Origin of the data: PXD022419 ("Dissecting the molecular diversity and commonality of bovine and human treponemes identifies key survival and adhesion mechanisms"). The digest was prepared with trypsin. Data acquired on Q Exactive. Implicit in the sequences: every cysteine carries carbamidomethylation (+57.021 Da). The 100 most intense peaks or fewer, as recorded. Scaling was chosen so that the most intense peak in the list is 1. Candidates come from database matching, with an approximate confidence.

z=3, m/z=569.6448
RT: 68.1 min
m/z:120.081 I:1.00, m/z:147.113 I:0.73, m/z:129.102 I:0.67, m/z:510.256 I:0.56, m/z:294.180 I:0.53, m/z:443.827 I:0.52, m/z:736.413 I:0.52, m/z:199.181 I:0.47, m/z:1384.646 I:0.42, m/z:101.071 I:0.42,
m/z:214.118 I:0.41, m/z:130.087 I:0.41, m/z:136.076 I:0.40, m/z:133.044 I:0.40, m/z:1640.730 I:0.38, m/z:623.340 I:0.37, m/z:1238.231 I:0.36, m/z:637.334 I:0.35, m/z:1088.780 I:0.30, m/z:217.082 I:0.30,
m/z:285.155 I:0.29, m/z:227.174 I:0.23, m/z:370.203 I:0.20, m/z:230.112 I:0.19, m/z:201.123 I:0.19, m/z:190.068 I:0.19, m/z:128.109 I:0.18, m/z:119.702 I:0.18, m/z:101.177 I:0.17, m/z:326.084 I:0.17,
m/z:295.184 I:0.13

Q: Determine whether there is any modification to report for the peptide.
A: None.

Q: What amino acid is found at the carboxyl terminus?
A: Residue: lysine (K).

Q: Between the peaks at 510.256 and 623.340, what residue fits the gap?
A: Spacing 113.084 -> leucine or isoleucine (L/I), residue mass 113.084.

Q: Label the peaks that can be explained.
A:
101.071: immonium Q
120.081: immonium F
129.102: y1-H2O
130.087: y1-NH3
133.044: immonium C(cam)
147.113: y1
199.181: int. IL-CO
201.123: int. IS
214.118: b2
217.082: int. SE
227.174: int. IL
230.112: int. TQ
285.155: b3
294.180: y2
295.184: y2 isotope
510.256: y4
623.340: y5

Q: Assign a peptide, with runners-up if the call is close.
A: VNAALCTQILISEFK
P(correct): 99%